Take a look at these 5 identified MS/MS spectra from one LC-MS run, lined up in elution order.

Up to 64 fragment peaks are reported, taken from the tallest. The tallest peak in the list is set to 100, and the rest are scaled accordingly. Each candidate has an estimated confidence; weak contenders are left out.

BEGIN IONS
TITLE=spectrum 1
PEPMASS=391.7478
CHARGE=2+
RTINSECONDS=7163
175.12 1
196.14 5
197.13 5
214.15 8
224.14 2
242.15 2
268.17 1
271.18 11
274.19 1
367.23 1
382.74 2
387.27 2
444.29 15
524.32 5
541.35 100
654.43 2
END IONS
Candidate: QLPGIVR [high, 99%]
Measured neutral mass: 781.481 Da
Labelled peaks: 175.12 y1, 214.15 a2, 224.14 b2-H2O, 242.15 b2, 268.17 LPG internal, 271.18 y5++, 274.19 y2, 367.23 PGIV internal, 382.74 prec-H2O++, 387.27 y3, 444.29 y4, 524.32 y5-NH3, 541.35 y5, 654.43 y6

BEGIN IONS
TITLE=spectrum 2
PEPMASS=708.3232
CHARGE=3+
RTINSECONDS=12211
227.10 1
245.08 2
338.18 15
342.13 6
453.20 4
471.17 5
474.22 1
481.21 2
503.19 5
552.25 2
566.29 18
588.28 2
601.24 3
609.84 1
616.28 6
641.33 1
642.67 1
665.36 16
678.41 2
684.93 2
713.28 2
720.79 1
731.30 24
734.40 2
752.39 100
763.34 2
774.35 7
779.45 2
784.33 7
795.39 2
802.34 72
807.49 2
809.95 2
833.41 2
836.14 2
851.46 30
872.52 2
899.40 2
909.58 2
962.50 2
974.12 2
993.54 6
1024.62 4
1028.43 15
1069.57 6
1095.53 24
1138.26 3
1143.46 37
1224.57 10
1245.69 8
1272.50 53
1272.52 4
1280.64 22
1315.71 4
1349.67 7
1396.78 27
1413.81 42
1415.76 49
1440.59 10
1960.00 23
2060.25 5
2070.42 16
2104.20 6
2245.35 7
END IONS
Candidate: SYHDLDAPEDEVSVIDYR [high, 99%]
Measured neutral mass: 2121.948 Da
Labelled peaks: 227.10 PE internal, 245.08 ED internal, 338.18 y2, 342.13 PED internal, 453.20 y3, 471.17 PEDE internal, 481.21 HDLD internal, 503.19 b4, 566.29 y4, 616.28 b5, 665.36 y5, 713.28 b6-H2O, 720.79 b13-H2O++, 731.30 b6, 752.39 y6, 784.33 b7-H2O, 802.34 b7, 851.46 y7, 899.40 b8, 962.50 y8-H2O, 1028.43 b9, 1095.53 y9, 1143.46 b10, 1224.57 y10, 1272.50 b11, 1440.59 b13-H2O

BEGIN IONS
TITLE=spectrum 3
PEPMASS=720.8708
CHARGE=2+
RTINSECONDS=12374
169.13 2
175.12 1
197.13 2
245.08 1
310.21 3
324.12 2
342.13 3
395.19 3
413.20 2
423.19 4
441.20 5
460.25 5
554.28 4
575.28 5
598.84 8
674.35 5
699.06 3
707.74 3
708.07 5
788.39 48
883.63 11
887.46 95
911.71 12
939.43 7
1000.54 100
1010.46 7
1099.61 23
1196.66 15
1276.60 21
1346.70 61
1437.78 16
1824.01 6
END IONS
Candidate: EDPVIVNVDLGDR [high, 99%]
Measured neutral mass: 1439.727 Da
Labelled peaks: 169.13 PV-CO internal, 175.12 y1, 197.13 PV internal, 245.08 b2, 310.21 PVI internal, 324.12 b3-H2O, 342.13 b3, 413.20 a4, 423.19 b4-H2O, 441.20 b4, 460.25 y4, 554.28 b5, 575.28 y5, 598.84 y11++, 674.35 y6, 788.39 y7, 887.46 y8, 1000.54 y9, 1099.61 y10, 1196.66 y11

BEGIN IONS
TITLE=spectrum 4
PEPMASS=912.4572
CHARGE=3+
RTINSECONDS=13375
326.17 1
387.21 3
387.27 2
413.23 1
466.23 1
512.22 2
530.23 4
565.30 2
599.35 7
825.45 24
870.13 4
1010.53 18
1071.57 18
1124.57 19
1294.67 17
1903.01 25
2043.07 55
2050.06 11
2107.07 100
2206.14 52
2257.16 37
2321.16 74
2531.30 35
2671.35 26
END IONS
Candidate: M(+15.99)GPLDVGM(+15.99)GGRPGALGLNGGAPEPDVLR [fairly high, 90%]
Measured neutral mass: 2734.350 Da
Labelled peaks: 326.17 PLD internal, 387.27 y3, 413.23 y7++, 466.23 b5-CH4SO, 512.22 b5-H2O, 530.23 b5, 565.30 b6-CH4SO, 599.35 y5, 825.45 y7, 1010.53 y10, 1124.57 y11, 1294.67 y13, 1903.01 y20, 2043.07 y22-CH4SO, 2050.06 y21, 2107.07 y22, 2206.14 y23, 2257.16 y24-CH4SO, 2321.16 y24, 2531.30 y26

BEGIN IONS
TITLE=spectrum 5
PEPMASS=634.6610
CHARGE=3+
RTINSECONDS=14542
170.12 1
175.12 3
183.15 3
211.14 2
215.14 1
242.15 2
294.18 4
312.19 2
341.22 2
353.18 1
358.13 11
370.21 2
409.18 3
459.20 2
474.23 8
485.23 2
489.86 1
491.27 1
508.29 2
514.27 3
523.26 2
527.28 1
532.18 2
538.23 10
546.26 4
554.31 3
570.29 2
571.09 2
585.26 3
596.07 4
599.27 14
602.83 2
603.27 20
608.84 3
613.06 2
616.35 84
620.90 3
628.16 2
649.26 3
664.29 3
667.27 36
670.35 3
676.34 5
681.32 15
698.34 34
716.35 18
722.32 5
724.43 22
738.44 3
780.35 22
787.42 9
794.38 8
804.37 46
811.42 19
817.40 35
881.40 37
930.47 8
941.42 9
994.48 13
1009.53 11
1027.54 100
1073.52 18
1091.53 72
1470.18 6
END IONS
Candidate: NDQIQVLPLTLEESM(+15.99)R [high, 99%]
Measured neutral mass: 1900.961 Da
Labelled peaks: 175.12 y1, 183.15 LP-CO internal, 211.14 LP internal, 215.14 LT internal, 242.15 QI internal, 294.18 PLT-H2O internal, 312.19 PLT internal, 341.22 IQV internal, 358.13 b3, 370.21 QIQ internal, 409.18 y3, 474.23 y4-CH4SO, 485.23 DQIQ internal, 514.27 y9-CH4SO++, 538.23 y4, 546.26 y9++, 599.27 b5, 603.27 y5-CH4SO, 649.26 y5-H2O, 667.27 y5, 670.35 a6, 681.32 b6-NH3, 698.34 b6, 716.35 y6-CH4SO, 780.35 y6, 811.42 b7, 817.40 y7-CH4SO, 881.40 y7, 994.48 y8, 1027.54 y9-CH4SO, 1073.52 y9-H2O, 1091.53 y9

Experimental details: Organism: Physcomitrium patens. The protease used was trypsin. Instrument of acquisition: LTQ Orbitrap Velos.